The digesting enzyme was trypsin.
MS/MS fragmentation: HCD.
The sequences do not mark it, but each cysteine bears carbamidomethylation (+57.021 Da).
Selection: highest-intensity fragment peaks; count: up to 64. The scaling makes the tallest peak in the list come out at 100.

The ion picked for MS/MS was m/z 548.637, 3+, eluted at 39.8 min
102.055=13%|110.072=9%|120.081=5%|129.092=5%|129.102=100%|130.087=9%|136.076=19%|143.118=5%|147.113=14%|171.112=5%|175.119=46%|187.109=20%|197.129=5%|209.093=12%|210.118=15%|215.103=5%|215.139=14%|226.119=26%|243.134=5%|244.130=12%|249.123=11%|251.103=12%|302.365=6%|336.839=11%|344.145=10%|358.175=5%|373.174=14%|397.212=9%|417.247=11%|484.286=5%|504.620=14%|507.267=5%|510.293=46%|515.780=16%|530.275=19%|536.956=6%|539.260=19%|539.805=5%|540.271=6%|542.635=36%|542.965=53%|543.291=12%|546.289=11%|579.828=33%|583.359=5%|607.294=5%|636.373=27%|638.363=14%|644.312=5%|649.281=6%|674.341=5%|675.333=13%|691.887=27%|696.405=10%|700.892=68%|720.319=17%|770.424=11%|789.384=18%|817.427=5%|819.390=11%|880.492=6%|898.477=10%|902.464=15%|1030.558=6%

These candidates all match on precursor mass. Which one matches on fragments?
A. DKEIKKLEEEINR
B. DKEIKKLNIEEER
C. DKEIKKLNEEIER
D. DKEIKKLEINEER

C

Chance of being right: 99%
Peak assignments: 700.892 [y11++], 542.965 [precursor-NH3+++], 510.293 [y12+++], 175.119 [y1], 542.635 [precursor-H2O+++], 579.828 [y9++], 636.373 [y10++], 691.887 [y11-H2O++], 226.119 [b2-H2O], 789.384 [y6], 515.780 [y8++], 902.464 [y7], 215.139 [internal-EI-CO], 373.174 [b3], 102.055 [E immonium], 675.333 [y5], 244.130 [b2], 546.289 [y4], 417.247 [y3], 1030.558 [y8], 507.267 [y8-NH3++], 243.134 [internal-EI]